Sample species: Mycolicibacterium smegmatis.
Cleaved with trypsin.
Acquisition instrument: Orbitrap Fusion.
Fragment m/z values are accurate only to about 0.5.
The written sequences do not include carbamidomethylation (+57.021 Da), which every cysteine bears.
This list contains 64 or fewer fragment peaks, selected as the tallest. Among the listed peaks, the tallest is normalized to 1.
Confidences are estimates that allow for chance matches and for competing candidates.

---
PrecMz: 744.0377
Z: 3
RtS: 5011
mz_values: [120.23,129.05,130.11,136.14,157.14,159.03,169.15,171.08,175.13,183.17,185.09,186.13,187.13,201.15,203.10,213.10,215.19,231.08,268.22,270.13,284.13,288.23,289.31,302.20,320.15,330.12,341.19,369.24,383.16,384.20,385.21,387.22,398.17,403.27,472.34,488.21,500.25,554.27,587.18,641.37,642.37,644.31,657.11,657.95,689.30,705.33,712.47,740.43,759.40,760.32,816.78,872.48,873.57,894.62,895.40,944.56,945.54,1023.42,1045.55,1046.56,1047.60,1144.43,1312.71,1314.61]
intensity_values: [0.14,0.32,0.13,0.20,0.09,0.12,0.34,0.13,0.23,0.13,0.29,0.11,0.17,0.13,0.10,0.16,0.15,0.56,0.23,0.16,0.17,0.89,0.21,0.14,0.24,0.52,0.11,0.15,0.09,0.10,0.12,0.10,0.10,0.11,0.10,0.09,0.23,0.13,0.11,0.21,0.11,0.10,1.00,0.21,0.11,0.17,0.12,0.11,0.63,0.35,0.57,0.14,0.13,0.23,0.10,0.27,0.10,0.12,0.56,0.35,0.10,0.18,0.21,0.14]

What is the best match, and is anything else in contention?
#1 DDVLGVFGDPAVTGKPSGDDLR, 0.99

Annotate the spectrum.
120.23 immonium F, 157.14 y1-18, 175.13 y1, 203.10 a2, 213.10 b2-18, 231.08 b2, 288.23 y2, 302.20 a3, 330.12 b3, 385.21 y3-18, 403.27 y3, 500.25 b5, 644.31 y6-18 or b13^2, 657.11 y13^2, 759.40 y7, 760.32 y7 M+1, 816.78 y16^2, 894.62 y18^2, 944.56 y9, 945.54 y9 M+1, 1045.55 y10, 1046.56 y10 M+1, 1312.71 y13